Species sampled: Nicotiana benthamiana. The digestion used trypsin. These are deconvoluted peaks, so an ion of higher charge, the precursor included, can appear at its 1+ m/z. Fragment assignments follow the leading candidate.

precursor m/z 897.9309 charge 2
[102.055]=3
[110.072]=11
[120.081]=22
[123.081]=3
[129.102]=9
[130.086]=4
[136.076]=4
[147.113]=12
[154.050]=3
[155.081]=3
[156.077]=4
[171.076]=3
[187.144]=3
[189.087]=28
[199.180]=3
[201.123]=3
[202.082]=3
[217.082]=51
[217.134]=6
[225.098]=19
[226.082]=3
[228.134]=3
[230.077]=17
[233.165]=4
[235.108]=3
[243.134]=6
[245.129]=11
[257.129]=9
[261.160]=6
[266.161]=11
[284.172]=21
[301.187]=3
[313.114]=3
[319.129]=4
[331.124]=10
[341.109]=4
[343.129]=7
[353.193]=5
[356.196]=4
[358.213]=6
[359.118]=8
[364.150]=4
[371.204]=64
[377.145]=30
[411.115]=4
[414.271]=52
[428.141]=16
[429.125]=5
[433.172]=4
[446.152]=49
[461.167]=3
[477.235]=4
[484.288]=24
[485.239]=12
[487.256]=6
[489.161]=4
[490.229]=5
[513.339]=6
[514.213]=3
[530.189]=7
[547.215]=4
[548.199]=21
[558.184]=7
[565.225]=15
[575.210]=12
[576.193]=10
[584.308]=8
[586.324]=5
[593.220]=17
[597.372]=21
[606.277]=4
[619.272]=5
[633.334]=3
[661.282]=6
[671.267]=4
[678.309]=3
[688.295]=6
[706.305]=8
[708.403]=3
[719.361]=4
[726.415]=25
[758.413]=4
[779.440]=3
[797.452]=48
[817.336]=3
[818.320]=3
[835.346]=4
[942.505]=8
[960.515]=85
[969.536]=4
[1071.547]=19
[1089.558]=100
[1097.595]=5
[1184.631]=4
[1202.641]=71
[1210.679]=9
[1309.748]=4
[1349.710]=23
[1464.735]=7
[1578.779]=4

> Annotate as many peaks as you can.
- Imm-E, 102.055
- Imm-H, 110.072
- Imm-F, 120.081
- y1-H2O, 129.102
- y1-NH3, 130.086
- Imm-Y, 136.076
- y1, 147.113
- a2, 189.087
- IS internal, 201.123
- ND-CO internal, 202.082
- b2, 217.082
- SH internal, 225.098
- ND internal, 230.077
- FL-CO internal, 233.165
- YA internal, 235.108
- LE internal, 243.134
- FL internal, 261.160
- y2-H2O, 266.161
- y2, 284.172
- b3-H2O, 313.114
- b3, 331.124
- END-H2O internal, 341.109
- y3-H2O, 353.193
- END internal, 359.118
- EYA internal, 364.150
- y3, 371.204
- NDF internal, 377.145
- b4-H2O, 428.141
- b4-NH3, 429.125
- b4, 446.152
- LEYA internal, 477.235
- y4, 484.288
- NDFL internal, 490.229
- a5, 565.225
- b5-H2O, 575.210
- b5-NH3, 576.193
- b5, 593.220
- y5, 597.372
- a6, 678.309
- b6-H2O, 688.295
- b6, 706.305
- y6-H2O, 708.403
- y6, 726.415
- y7-H2O, 779.440
- y7, 797.452
- b7-H2O, 817.336
- b7-NH3, 818.320
- b7, 835.346
- y8-H2O, 942.505
- y8, 960.515
- y9-H2O, 1071.547
- y9, 1089.558
- y10-H2O, 1184.631
- y10, 1202.641
- y11, 1349.710
- y12, 1464.735
- y13, 1578.779

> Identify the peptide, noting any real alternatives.
SENDFLEYAELISHK [near certain]

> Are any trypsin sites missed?
No missed cleavages.

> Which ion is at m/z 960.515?
Peak at m/z 960.515, assigned y8: the last 8 residues (YAELISHK), charge 1+.